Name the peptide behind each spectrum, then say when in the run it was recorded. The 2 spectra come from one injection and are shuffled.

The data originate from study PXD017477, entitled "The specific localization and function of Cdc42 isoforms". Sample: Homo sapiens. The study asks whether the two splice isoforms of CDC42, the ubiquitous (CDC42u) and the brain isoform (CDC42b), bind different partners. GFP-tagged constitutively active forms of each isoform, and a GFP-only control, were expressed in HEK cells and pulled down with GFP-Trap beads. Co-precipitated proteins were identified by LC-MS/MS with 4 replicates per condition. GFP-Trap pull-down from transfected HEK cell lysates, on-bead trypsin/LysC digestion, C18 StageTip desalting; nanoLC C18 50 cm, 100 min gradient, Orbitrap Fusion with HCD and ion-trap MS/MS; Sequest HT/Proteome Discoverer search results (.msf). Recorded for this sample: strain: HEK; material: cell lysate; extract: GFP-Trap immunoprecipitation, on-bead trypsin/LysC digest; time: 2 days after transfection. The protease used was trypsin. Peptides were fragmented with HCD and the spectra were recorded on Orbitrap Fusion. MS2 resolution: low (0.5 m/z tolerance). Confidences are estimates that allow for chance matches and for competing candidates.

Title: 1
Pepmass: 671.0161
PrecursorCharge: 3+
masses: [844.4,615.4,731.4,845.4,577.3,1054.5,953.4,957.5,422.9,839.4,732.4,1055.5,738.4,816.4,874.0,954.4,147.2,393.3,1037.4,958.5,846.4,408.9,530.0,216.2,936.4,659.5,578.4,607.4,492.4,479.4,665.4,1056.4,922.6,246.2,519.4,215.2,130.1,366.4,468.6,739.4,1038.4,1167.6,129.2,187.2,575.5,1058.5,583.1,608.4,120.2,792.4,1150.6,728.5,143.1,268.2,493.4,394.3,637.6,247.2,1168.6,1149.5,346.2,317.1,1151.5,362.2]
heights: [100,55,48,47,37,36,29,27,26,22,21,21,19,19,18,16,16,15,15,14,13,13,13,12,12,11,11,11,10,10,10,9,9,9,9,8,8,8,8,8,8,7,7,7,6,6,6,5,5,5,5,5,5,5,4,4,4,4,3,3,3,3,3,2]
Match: AFRSDPGLLTNTMDVFVK, secure, 99%
Interpreted peaks: 844.4 [b8]; 731.4 [b7]; 845.4 [b8 isotope]; 577.3 [b5]; 1054.5 [y9]; 953.4 [y8]; 957.5 [b9]; 422.9 [b8^2+]; 839.4 [y7]; 732.4 [b7 isotope]; 1055.5 [y9 isotope]; 738.4 [y6]; 816.4 [a8]; 954.4 [y8 isotope]; 147.2 [y1]; 393.3 [y3]; 958.5 [b9 isotope]; 530.0 [b10^2+]; 936.4 [y8-NH3]; 578.4 [b5 isotope]; 607.4 [y5]; 492.4 [y4]; 479.4 [b9^2+]; 665.4 [p-H2O^3+]; 246.2 [y2]; 130.1 [y1-NH3]; 366.4 [b7^2+]; 739.4 [y6 isotope]; 1167.6 [y10]; 129.2 [y1-H2O]; 1058.5 [b10]; 608.4 [y5 isotope]; 120.2 [Imm-F]; 1150.6 [y10-NH3]; 493.4 [y4 isotope]; 394.3 [y3 isotope]; 637.6 [b12^2+]; 1168.6 [y10 isotope]; 1149.5 [y10-H2O]; 1151.5 [y10-NH3 isotope]
Recorded at 78.4 min

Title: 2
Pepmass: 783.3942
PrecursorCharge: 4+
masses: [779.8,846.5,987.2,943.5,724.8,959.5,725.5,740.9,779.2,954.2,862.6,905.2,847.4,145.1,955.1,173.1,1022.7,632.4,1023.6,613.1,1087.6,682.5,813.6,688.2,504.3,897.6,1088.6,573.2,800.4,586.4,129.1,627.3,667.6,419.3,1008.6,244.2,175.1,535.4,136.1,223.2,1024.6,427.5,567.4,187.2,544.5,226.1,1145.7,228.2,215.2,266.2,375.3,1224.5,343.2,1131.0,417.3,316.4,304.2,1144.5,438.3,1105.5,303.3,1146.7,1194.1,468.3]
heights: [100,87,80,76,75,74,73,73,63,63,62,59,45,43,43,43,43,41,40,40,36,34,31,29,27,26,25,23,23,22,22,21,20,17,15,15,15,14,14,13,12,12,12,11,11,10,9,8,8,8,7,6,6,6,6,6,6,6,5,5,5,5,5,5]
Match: TAMDKADELYDRVDGLLHQLTLQSNQR, secure, 99%
Interpreted peaks: 846.5 [y7]; 987.2 [y25^3+]; 943.5 [y24^3+ or b25^3+]; 724.8 [b19^3+]; 959.5 [y8]; 779.2 [p-H2O^4+]; 954.2 [b17^2+]; 847.4 [y7 isotope]; 145.1 [a2]; 173.1 [b2]; 1022.7 [b18^2+]; 632.4 [y5]; 613.1 [y10^2+]; 1087.6 [y9]; 504.3 [y4]; 897.6 [b16^2+]; 1088.6 [y9 isotope]; 800.4 [y20^3+]; 627.3 [b11^2+]; 419.3 [b4]; 175.1 [y1]; 136.1 [Imm-Y]; 544.5 [y9^2+]; 417.3 [y3]; 304.2 [b3]; 303.3 [y2]
Recorded at 91.5 min